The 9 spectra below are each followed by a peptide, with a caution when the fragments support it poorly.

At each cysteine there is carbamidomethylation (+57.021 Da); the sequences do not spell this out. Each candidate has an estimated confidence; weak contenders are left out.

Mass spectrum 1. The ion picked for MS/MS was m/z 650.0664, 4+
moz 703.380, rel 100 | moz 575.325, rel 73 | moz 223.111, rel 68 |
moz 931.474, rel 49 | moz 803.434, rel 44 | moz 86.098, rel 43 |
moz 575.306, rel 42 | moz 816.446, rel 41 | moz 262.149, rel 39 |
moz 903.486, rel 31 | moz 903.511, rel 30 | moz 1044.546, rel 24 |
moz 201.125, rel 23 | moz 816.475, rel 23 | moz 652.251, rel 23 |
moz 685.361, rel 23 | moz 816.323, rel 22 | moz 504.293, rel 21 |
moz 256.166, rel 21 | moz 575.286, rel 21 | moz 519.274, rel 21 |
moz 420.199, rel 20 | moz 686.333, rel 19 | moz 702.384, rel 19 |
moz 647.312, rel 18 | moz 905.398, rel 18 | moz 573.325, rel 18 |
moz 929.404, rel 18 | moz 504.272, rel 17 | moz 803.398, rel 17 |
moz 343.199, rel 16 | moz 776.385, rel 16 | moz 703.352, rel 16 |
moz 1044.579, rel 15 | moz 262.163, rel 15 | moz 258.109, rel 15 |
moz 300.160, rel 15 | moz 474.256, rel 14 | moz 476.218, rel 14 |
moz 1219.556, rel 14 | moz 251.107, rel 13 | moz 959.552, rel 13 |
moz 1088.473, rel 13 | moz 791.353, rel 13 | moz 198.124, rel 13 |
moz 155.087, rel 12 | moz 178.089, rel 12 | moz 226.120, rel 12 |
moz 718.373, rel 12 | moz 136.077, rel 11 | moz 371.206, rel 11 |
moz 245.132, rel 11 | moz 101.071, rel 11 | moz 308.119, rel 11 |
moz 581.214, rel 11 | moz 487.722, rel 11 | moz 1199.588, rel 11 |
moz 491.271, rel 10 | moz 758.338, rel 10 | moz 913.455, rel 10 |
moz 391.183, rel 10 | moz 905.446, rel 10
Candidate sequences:
#1 SYGPAPGAGHVQEESNLSLQALESR (prob. 90%)
Modified residues: none
Monoisotopic mass: 2596.2518 Da
Matched peaks: 703.380 -> y6; 223.111 -> a2; 86.098 -> imm L/I; 575.306 -> y5; 816.446 -> y7; 262.149 -> y2; 903.486 -> y8; 685.361 -> y6-H2O; 420.199 -> internal-PGAGH; 686.333 -> y6-NH3; 504.272 -> y4; 476.218 -> b5; 251.107 -> b2; 791.353 -> b16²⁺; 226.120 -> internal-GPA; 136.077 -> imm Y; 101.071 -> imm Q; 308.119 -> b3; 758.338 -> b9

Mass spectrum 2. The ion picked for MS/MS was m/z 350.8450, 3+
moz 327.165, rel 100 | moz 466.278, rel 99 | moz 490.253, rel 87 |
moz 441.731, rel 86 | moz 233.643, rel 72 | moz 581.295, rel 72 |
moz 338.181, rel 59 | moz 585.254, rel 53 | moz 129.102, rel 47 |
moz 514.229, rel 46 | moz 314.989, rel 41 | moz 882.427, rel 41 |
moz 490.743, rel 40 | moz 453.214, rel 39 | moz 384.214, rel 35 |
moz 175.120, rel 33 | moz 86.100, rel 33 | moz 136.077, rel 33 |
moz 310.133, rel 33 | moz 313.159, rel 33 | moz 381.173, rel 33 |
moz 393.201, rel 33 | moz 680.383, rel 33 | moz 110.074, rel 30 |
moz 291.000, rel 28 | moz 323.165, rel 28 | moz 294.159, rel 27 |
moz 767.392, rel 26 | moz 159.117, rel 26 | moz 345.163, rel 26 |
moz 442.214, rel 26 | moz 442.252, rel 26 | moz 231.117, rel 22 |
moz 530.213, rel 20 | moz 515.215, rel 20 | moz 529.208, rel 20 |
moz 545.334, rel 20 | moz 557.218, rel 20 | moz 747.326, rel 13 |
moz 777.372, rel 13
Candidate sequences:
#1 APDSVDYRK (prob. 99%)
Modified residues: none
Monoisotopic mass: 1049.5142 Da
Matched peaks: 327.165 -> y8³⁺; 466.278 -> y3; 490.253 -> y8²⁺; 233.643 -> y3²⁺; 581.295 -> y4; 585.254 -> b6; 129.102 -> y1-H2O; 882.427 -> y7; 136.077 -> imm Y; 680.383 -> y5; 767.392 -> y6; 345.163 -> precursor-NH3³⁺

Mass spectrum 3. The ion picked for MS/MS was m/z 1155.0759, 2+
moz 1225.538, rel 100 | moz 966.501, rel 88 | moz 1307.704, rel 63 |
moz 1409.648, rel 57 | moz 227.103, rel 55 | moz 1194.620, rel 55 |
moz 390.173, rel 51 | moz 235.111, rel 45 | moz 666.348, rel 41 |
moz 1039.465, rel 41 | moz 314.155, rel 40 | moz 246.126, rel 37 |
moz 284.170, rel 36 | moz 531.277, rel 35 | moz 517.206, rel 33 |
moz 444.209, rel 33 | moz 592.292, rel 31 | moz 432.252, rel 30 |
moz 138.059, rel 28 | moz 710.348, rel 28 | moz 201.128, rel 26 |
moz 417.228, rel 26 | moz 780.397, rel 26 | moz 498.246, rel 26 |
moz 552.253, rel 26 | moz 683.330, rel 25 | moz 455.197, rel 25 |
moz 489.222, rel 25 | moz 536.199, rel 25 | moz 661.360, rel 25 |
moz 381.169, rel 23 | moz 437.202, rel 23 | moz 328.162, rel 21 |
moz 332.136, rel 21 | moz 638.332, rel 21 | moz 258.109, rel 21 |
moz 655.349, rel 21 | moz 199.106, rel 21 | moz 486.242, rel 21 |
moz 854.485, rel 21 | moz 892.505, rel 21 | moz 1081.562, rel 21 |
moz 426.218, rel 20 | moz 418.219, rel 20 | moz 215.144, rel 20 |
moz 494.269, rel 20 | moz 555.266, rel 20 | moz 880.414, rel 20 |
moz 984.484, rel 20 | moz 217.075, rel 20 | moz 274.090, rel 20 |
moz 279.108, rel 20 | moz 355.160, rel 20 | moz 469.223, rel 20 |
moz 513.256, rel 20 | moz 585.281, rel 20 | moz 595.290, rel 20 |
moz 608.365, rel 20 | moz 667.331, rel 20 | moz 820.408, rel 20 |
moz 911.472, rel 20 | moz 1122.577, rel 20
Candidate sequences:
#1 GDSLASWDGILDLPEQNTIHK (prob. 90%)
Modified residues: none
Monoisotopic mass: 2308.1335 Da
Matched peaks: 966.501 -> y8; 1307.704 -> y11; 1194.620 -> y10; 284.170 -> y2; 444.209 -> b5; 355.160 -> b4-H2O

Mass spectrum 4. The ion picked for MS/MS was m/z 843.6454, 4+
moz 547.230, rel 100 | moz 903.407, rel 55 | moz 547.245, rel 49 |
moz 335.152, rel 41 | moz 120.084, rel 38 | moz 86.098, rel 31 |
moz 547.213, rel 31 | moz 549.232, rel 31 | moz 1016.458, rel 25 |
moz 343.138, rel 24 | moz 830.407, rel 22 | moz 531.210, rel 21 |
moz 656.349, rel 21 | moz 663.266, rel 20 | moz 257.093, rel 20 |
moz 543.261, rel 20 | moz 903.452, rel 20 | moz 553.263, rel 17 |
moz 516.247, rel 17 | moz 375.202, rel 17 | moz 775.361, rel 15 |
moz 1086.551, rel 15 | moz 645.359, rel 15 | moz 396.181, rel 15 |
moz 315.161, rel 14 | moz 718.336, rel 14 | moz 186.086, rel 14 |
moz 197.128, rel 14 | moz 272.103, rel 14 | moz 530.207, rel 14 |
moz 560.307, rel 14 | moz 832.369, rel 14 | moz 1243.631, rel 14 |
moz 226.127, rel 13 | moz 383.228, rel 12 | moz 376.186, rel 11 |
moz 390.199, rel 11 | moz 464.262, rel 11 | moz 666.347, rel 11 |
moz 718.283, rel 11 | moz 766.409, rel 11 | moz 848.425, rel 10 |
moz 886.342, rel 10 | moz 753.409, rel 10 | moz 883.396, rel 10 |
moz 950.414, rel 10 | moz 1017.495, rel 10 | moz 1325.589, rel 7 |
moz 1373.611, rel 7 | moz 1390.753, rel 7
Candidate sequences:
#1 ELGFSSNLLCSSCDLLGQFNLLQLDPDCR (prob. 60%)
#2 anything else (prob. 40%)
Matched peaks: 547.230 -> y4; 903.407 -> y7; 335.152 -> y2; 120.084 -> imm F; 86.098 -> imm L/I; 830.407 -> b8-H2O; 516.247 -> b5-H2O; 775.361 -> y6; 530.207 -> y4-NH3; 1243.631 -> y10; 848.425 -> b8

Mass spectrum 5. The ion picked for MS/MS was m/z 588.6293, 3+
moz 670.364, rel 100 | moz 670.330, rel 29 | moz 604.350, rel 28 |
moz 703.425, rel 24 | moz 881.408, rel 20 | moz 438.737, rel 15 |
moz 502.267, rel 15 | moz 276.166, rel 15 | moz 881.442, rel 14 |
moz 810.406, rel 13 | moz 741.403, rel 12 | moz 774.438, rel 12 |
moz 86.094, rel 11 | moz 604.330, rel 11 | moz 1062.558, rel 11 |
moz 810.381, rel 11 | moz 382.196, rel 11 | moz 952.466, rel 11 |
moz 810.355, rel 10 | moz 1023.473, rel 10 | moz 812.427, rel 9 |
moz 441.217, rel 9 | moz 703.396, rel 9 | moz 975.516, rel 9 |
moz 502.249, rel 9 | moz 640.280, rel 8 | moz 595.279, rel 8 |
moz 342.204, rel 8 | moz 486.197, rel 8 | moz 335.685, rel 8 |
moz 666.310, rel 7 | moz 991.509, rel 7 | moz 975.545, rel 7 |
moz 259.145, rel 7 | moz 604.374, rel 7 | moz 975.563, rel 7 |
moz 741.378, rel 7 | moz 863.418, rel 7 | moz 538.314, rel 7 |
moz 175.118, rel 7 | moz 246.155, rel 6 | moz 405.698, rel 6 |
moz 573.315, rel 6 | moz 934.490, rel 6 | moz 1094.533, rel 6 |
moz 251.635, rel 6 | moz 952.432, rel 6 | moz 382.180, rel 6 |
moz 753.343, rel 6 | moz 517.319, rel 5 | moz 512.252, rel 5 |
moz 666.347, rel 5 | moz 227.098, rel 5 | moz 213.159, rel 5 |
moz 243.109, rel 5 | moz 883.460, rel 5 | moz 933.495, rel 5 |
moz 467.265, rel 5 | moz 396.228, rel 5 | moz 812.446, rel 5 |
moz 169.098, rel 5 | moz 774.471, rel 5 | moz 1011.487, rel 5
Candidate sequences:
#1 AGGGAGDPGLGAAAAPAPETR (prob. 99%)
Modified residues: none
Monoisotopic mass: 1762.8598 Da
Matched peaks: 670.364 -> y6; 881.408 -> b12; 502.267 -> y4; 276.166 -> y2; 86.094 -> imm L/I; 810.381 -> b11; 1023.473 -> b14; 812.427 -> y8; 640.280 -> b9; 486.197 -> b7; 335.685 -> y6²⁺; 259.145 -> y2-NH3; 741.378 -> y7; 863.418 -> b12-H2O; 175.118 -> y1; 1094.533 -> b15; 251.635 -> y4²⁺; 952.432 -> b13; 753.343 -> b10; 243.109 -> b4; 883.460 -> y9; 467.265 -> internal-PGLGAA; 396.228 -> internal-PGLGA; 169.098 -> internal-AP

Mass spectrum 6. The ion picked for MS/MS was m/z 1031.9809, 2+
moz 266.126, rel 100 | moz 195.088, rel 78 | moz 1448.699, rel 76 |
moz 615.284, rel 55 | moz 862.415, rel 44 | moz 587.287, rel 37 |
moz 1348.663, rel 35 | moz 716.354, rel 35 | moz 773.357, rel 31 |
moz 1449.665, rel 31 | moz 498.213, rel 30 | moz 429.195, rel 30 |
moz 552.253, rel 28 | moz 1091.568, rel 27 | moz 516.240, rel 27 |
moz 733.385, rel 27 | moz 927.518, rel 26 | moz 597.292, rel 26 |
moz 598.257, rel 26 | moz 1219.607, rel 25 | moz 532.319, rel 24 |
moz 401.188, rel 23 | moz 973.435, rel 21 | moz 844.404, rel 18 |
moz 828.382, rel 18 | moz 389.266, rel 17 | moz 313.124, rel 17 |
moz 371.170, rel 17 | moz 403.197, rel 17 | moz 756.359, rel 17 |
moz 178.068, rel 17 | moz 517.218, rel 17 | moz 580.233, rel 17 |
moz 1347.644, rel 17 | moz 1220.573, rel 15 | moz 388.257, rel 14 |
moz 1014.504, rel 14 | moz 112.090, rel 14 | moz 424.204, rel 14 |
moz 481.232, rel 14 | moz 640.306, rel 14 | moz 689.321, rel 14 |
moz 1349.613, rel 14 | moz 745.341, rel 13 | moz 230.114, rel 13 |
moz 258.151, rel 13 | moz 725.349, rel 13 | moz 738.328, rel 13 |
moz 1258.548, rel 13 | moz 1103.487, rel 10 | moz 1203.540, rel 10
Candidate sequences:
#1 GHAYSVTGAEEVESNGSLQK (prob. 99%)
Modified residues: none
Monoisotopic mass: 2061.9603 Da
Matched peaks: 266.126 -> b3; 195.088 -> b2; 1448.699 -> y14; 615.284 -> b6; 862.415 -> y8; 716.354 -> y7-NH3; 773.357 -> b8; 498.213 -> b5-H2O; 429.195 -> b4; 733.385 -> y7; 532.319 -> y5; 973.435 -> b10; 844.404 -> b9; 1347.644 -> y13; 388.257 -> y3; 230.114 -> internal-TGA

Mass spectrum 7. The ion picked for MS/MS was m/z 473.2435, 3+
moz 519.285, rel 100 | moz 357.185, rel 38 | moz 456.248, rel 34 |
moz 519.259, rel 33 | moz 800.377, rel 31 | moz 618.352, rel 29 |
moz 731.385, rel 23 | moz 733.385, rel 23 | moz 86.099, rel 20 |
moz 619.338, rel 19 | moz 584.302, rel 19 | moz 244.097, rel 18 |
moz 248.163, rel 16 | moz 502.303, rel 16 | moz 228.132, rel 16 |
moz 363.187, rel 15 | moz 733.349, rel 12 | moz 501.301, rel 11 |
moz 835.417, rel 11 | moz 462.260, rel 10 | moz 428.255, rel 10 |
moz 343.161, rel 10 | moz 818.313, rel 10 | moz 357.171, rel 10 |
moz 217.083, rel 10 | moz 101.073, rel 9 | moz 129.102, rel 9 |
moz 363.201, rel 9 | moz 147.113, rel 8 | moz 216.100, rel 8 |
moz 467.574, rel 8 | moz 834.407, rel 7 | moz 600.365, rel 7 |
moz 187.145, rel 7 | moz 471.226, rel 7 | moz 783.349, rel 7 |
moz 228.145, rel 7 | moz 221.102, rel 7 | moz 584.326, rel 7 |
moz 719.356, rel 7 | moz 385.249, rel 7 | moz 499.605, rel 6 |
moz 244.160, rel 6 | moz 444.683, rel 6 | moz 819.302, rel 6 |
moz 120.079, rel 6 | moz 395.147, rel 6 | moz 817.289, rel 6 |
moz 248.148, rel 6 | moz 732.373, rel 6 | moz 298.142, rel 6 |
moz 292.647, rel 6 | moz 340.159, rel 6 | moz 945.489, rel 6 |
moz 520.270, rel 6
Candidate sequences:
#1 INEVQTDVGVDTK (prob. 99%)
Modified residues: none
Monoisotopic mass: 1416.7096 Da
Matched peaks: 519.285 -> y5; 456.248 -> b4; 800.377 -> b7; 618.352 -> y6; 733.385 -> y7; 86.099 -> imm L/I; 584.302 -> b5; 248.163 -> y2; 228.132 -> b2; 363.187 -> y3; 462.260 -> y4; 343.161 -> internal-NEV; 357.171 -> b3; 217.083 -> internal-TD; 129.102 -> y1-H2O; 147.113 -> y1; 467.574 -> precursor-NH3³⁺; 834.407 -> y8; 783.349 -> b7-NH3

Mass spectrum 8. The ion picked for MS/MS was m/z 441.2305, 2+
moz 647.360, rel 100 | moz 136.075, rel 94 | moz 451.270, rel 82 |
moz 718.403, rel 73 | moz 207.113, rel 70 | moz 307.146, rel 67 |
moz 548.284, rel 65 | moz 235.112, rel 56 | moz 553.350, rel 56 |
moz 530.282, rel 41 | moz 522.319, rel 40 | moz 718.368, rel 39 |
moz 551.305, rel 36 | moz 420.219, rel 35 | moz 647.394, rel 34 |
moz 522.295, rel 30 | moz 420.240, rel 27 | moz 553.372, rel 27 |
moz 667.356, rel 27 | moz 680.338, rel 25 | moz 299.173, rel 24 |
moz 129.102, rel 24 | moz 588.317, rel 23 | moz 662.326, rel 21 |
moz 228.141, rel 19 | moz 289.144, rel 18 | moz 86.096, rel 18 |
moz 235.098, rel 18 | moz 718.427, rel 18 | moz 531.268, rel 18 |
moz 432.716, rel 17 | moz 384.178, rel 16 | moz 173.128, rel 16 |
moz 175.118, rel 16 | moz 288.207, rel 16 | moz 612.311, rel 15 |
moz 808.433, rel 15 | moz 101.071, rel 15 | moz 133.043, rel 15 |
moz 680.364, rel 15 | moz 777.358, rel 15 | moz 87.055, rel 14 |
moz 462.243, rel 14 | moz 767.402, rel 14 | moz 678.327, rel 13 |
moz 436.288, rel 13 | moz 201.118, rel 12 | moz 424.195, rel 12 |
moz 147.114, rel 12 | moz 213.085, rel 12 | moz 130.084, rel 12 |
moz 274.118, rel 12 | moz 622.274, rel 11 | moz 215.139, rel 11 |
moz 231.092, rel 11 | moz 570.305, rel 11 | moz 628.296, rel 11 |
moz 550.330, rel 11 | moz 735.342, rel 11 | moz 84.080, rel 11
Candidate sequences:
#1 YAVQICK (prob. 99%)
Modified residues: only the fixed ones
Monoisotopic mass: 880.4477 Da
Matched peaks: 647.360 -> y5; 136.075 -> imm Y; 718.403 -> y6; 207.113 -> a2; 307.146 -> y2; 548.284 -> y4; 235.112 -> b2; 530.282 -> y4-H2O; 420.240 -> y3; 299.173 -> internal-AVQ; 129.102 -> y1-H2O; 86.096 -> imm L/I; 531.268 -> y4-NH3; 432.716 -> precursor-NH3²⁺; 101.071 -> imm Q; 133.043 -> imm C(cam); 462.243 -> b4; 147.114 -> y1; 130.084 -> y1-NH3; 735.342 -> b6

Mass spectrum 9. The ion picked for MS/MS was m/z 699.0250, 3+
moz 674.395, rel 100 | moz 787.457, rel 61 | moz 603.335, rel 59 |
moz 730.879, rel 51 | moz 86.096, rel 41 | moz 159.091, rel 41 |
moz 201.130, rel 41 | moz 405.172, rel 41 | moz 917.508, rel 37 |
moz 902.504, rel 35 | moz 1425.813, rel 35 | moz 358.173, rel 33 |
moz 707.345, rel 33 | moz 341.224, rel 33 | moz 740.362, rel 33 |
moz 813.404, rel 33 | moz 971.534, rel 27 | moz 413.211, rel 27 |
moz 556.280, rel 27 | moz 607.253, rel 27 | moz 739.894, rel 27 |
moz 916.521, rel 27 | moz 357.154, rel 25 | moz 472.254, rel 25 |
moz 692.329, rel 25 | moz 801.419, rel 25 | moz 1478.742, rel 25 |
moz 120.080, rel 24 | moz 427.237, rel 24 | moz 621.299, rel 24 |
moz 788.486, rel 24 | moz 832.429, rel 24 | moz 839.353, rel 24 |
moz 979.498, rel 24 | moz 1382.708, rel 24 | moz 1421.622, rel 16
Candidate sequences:
#1 ADVLAFPSSGFTDLAEIVSR (prob. 90%)
Modified residues: none
Monoisotopic mass: 2094.0633 Da
Matched peaks: 674.395 -> y6; 787.457 -> y7; 603.335 -> y5; 730.879 -> y14-H2O²⁺; 86.096 -> imm L/I; 902.504 -> y8; 813.404 -> y15²⁺; 801.419 -> b8; 1478.742 -> y14; 120.080 -> imm F

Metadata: The sample comes from Homo sapiens. Deep one-shot shotgun proteome profiling of an adult human dermal fibroblast cell line using a two-meter monolithic silica C18 capillary column without prefractionation. Triplicate measurements were merged to build a customised protein database for a project on iPS cells. Enzyme used for proteolysis: trypsin. MS instrument: TripleTOF 5600.